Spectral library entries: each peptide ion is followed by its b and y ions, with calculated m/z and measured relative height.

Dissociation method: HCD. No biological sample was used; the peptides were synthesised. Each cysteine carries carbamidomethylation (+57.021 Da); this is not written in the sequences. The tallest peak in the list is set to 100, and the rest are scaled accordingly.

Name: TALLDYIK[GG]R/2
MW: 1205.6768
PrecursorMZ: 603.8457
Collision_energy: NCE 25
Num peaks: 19
173.092 35 b2
175.119 10 y1
286.176 53 b3
399.260 14 b4
404.719 2 y5(2+)
417.257 14 y2
461.261 8 y6(2+)
514.287 9 b5
517.803 44 y7(2+)
530.341 15 y3
553.322 5 y8(2+)
677.350 7 b6
693.404 29 y4
790.435 3 b7
808.431 100 y5
921.515 73 y6
1032.572 4 b8
1034.599 27 y7
1105.636 1 y8

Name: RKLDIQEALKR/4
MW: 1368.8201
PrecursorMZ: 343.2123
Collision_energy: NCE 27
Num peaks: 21
175.119 57 y1
199.647 13 b3(2+)
208.653 17 y3(2+)
244.171 39 y4(2+)
257.161 39 b4(2+)
285.203 48 b2
303.214 91 y2
313.703 13 b5(2+)
372.722 30 y6(2+)
377.732 30 b6(2+)
398.287 17 b3
416.298 100 y3
429.264 48 y7(2+)
442.253 35 b7(2+)
477.772 13 b8(2+)
486.777 43 y8(2+)
487.335 48 y4
513.314 39 b4
598.362 4 b10(2+)
616.378 48 y5
744.436 35 y6

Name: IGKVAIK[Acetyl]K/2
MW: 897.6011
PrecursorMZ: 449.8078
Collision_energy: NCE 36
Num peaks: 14
147.113 14 y1
171.113 11 b2
299.208 21 b3
317.218 100 y2
364.755 10 y6(2+)
393.266 18 y7(2+)
398.276 19 b4
430.302 33 y3
469.313 20 b5
501.340 78 y4
582.397 10 b6
600.408 73 y5
728.503 8 y6
785.524 34 y7

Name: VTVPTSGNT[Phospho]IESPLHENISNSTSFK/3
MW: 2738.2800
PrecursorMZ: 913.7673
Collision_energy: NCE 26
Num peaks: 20
147.113 2 y1
201.123 16 b2
632.302 6 y11(2+)
737.370 6 y13(2+)
770.368 8 y7
780.886 10 y14(2+)
845.408 10 y15(2+)
901.950 6 y16(2+)
997.495 4 y9
1028.983 4 b19(2+)
1049.478 6 y18(2+)
1077.989 10 y19(2+)
1121.505 14 y20(2+)
1126.537 6 y10
1220.555 100 y22(2+)
1263.596 2 y11
1270.089 6 y23(2+)
1320.613 2 y24(2+)
1473.733 4 y13
1560.765 2 y14

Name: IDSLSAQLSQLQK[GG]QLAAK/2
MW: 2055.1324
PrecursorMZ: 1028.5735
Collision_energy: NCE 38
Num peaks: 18
147.113 36 y1
218.150 26 y2
229.118 88 b2
289.187 43 y3
316.150 100 b3
402.271 35 y4
429.234 11 b4
516.266 15 b5
530.330 22 y5
587.304 10 b6
715.362 14 b7
772.468 53 y6
828.446 11 b8
900.526 27 y7
1013.610 29 y8
1141.669 12 y9
1228.701 68 y10
1341.785 34 y11

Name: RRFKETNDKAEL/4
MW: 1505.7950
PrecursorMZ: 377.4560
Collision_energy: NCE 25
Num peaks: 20
132.102 38 y1
239.810 1 b5(3+)
273.493 2 b6(3+)
294.690 3 b4(2+)
311.507 4 b7(3+)
345.177 2 y6(2+)
349.849 10 y9(3+)
359.211 5 b5(2+)
392.548 10 b9(3+)
398.872 2 y10(3+)
409.735 16 b6(2+)
416.227 39 b10(3+)
459.241 100 b11(3+)
460.278 5 y4
466.757 13 b7(2+)
524.269 58 y9(2+)
575.304 14 y5
588.318 21 b9(2+)
623.836 5 b10(2+)
689.346 2 y6

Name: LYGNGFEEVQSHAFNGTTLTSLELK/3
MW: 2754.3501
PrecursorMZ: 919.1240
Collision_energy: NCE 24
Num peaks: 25
147.113 4 y1
260.197 12 y2
277.155 39 b2
334.176 17 b3
389.239 5 y3
448.219 9 b4
589.356 5 y5
681.310 5 b12(2+)
690.403 7 y6
716.828 5 b13(2+)
803.487 8 y7
873.955 16 y16(2+)
904.535 9 y8
923.489 18 y17(2+)
988.010 21 y18(2+)
1052.531 34 y19(2+)
1062.604 16 y10
1126.066 16 y20(2+)
1154.576 32 y21(2+)
1176.647 12 y11
1211.598 19 y22(2+)
1240.109 100 y23(2+)
1321.640 6 y24(2+)
1323.715 9 y12
1394.753 5 y13

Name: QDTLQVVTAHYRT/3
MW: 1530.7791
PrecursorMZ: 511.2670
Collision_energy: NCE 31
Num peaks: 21
244.093 11 b2
276.167 7 y2
288.648 23 y4(2+)
324.167 16 y5(2+)
345.140 4 b3
374.690 38 y6(2+)
424.225 31 y7(2+)
439.230 26 y3
458.225 8 b4
473.759 43 y8(2+)
537.788 27 y9(2+)
576.289 41 y4
586.283 8 b5
594.330 12 y10(2+)
644.854 11 y11(2+)
647.326 40 y5
702.367 4 y12(2+)
748.374 100 y6
847.442 53 y7
946.510 20 y8
1074.569 7 y9

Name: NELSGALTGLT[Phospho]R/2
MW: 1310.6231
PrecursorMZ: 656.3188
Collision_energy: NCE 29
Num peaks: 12
175.119 10 y1
244.093 100 b2
357.177 59 b3
444.209 10 b4
526.238 15 y4
572.267 7 b6
627.286 28 y5
740.370 26 y6
811.407 11 y7
868.429 44 y8
955.461 99 y9
1068.545 39 y10

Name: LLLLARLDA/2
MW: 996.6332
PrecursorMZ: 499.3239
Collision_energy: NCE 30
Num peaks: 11
205.082 2 y2
227.175 54 b2
329.698 1 y6(2+)
340.259 11 b3
386.240 3 y7(2+)
474.267 4 y4
545.304 32 y5
658.388 52 y6
680.482 1 b6
771.472 100 y7
884.556 10 y8

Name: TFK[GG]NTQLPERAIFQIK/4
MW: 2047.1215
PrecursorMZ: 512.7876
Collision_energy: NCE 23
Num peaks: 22
147.113 1 y1
249.123 5 b2
353.680 3 b5(2+)
367.885 8 y9(3+)
405.580 1 y10(3+)
417.709 9 b6(2+)
474.251 6 b7(2+)
481.949 3 y12(3+)
491.261 2 b3
535.324 1 y4
551.324 100 y9(2+)
587.299 1 b9(2+)
600.676 18 y14(3+)
605.304 2 b4
607.866 38 y10(2+)
649.699 4 y15(3+)
671.896 11 y11(2+)
706.352 1 b5
722.420 2 y12(2+)
779.441 1 y13(2+)
834.410 8 b6
947.495 1 b7

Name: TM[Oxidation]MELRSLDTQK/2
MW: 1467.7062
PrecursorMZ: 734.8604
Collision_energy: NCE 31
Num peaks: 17
147.113 93 y1
249.090 36 b2
275.171 14 y2
376.219 100 y3
380.131 7 b3
491.246 21 y4
509.173 7 b4
547.254 21 b9(2+)
597.778 14 b10(2+)
610.819 14 y10(2+)
684.336 7 y11(2+)
960.547 21 y8
978.475 21 b8
1093.502 86 b9
1194.549 29 b10
1220.630 43 y10
1322.608 36 b11

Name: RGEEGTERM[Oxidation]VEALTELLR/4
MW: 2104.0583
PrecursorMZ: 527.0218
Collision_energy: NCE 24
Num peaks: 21
175.119 3 y1
288.203 6 y2
316.192 18 y5(2+)
372.734 5 y6(2+)
401.287 19 y3
430.863 7 b11(3+)
454.542 7 b12(3+)
492.237 1 b13(3+)
525.919 14 b14(3+)
529.237 1 b5
530.330 30 y4
531.735 4 b9(2+)
581.269 11 b10(2+)
631.377 55 y5
645.791 30 b11(2+)
681.309 100 b12(2+)
737.851 48 b13(2+)
744.461 7 y6
788.375 4 b14(2+)
815.499 7 y7
852.896 5 b15(2+)

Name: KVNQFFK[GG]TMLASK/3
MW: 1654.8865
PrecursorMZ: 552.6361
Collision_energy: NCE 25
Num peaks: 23
147.113 19 y1
228.171 7 b2
234.145 12 y2
305.182 16 y3
325.681 3 y6(2+)
342.214 4 b3
418.266 17 y4
446.750 23 y7(2+)
470.272 9 b4
503.777 20 b7(2+)
520.284 21 y8(2+)
549.307 29 y5
554.301 10 b8(2+)
593.818 9 y9(2+)
617.341 26 b5
619.821 6 b9(2+)
650.354 100 y6
676.363 6 b10(2+)
711.882 8 b11(2+)
755.398 5 b12(2+)
764.409 40 b6
892.492 23 y7
1039.560 7 y8